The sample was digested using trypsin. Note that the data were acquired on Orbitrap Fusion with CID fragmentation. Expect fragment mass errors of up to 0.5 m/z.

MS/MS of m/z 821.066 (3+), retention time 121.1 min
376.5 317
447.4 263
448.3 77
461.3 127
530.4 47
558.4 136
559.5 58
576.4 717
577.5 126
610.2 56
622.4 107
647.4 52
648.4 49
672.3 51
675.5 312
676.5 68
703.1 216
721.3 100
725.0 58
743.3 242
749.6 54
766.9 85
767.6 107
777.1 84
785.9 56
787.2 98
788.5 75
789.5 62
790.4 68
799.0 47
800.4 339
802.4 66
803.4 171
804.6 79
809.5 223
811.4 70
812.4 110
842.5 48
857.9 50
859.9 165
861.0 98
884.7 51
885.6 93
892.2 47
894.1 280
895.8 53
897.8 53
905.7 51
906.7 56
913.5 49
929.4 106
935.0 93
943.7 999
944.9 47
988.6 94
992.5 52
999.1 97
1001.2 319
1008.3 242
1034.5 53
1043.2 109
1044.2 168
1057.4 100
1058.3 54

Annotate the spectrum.
376.5 → y1 +K[TMT6plex]
447.4 → y2 +A
576.4 → y3 +E
675.5 → y4 +V
803.4 → y5 +Q
703.1 → y11++
766.9 → y12++ +Q
859.9 → y13++ +W
895.8 → y14++ +A
1001.2 → y16++ +PN
461.3 → b4
672.3 → b6 +PN
743.3 → b7 +A
929.4 → b8 +W
1057.4 → b9 +Q
894.1 → b16++
943.7 → b17++ +V
1008.3 → b18++ +E
999.1 → b18-H2O++
558.4 → b5 or y3-H2O
448.3 → y2 isotope
577.5 → y3 isotope
676.5 → y4 isotope
1058.3 → b9 isotope

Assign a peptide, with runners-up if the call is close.
DTPFPNAWQGQGEETQVEAK[TMT6plex], 99%

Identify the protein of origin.
Adipocyte enhancer-binding protein 1 (Aebp1, Q640N1), residues 196 to 215.